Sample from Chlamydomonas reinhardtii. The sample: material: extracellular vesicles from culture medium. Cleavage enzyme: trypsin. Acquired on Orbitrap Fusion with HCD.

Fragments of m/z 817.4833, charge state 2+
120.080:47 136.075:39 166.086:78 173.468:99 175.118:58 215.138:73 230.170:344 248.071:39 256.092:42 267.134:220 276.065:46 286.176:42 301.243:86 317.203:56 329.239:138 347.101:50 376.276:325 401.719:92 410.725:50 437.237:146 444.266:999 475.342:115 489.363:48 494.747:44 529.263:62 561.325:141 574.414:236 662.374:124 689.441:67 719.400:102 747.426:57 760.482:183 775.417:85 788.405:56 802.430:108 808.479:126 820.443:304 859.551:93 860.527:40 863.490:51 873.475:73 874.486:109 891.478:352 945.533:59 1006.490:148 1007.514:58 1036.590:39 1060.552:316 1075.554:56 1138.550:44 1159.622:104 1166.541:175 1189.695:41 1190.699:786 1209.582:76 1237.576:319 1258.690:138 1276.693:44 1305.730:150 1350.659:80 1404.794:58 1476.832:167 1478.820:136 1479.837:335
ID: [+229.1629]-VDPSFVADVVK[+229.1629] - firm, 99%
Modified residues: a TMT 6/10/11-plex tag on the N-terminus and a TMT 6/10/11-plex tag on K11
Formula: C70[13C]8H126N14[15N]2O21
Monoisotopic mass: 1632.9493 Da
Mass error: +1.7 ppm
Share of listed intensity explained: 51%
Backbone bonds with an ion: 8 of 10
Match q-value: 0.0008
Taxon: Chlamydomonas reinhardtii
Observed mass: 1632.952 Da
Order not fixed by the main ion series: P3-F5
Annotation: {"120.080": "imm. F", "230.170": "whole tag", "301.243": "a1", "329.239": "b1", "376.276": "y1", "444.266": "b2", "475.342": "y2", "574.414": "y3", "689.441": "y4", "747.426": "a5", "760.482": "y5", "775.417": "b5", "808.479": "prec-H2O^2", "859.551": "y6", "874.486": "b6", "945.533": "b7", "1060.552": "b8", "1159.622": "b9", "1190.699": "y9", "1258.690": "b10", "1305.730": "y10"}